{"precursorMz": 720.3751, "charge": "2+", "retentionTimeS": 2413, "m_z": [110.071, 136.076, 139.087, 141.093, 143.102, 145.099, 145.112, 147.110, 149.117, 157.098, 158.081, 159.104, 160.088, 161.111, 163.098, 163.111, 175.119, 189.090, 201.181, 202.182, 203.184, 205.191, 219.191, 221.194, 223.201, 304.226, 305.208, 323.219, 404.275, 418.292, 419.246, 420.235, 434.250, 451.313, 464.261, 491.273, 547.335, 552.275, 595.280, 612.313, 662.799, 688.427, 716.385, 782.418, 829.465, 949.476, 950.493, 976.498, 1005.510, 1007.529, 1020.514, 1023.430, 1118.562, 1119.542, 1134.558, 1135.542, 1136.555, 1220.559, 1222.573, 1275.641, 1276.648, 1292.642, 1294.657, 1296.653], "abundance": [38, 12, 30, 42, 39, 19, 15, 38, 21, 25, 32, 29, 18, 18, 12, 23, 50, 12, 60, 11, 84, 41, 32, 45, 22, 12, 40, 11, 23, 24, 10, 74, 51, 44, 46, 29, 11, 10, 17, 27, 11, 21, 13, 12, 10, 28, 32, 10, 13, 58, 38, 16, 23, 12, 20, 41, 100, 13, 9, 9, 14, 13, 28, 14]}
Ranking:
1) [iTRAQ8plex]-DAPSSVDAAFR, 0.99
Elemental formula: C55[13C]7H98N17[15N]O21; Calculated mass: 1438.7359 Da; Precursor mass error: -0.2 ppm; Matched intensity: 17%; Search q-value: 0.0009; Organism: Sus scrofa; Precursor neutral mass: 1438.736 Da; Stretches of unproven order: P3-D7
Fragment assignments:
y1 175.119
b1 420.235
y4 464.261
b2 491.273
y9 949.476
b7 976.498
y10 1020.514
b9 1118.562

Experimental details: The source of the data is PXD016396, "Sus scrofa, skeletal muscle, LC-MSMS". The sample was sourced from Sus scrofa domesticus. Sample conditions: run type: fraction series; strain: Duroc x Landrace x Large White crossbred; material: longissimus dorsi skeletal muscle; multiplexed diets: control (1.31% lysine), lysine deficiency (0.83% lysine), lysine rescue, pooled reference; fraction: 10. Peptides were generated by digestion with trypsin. Instrument: Orbitrap Fusion; fragmentation: HCD.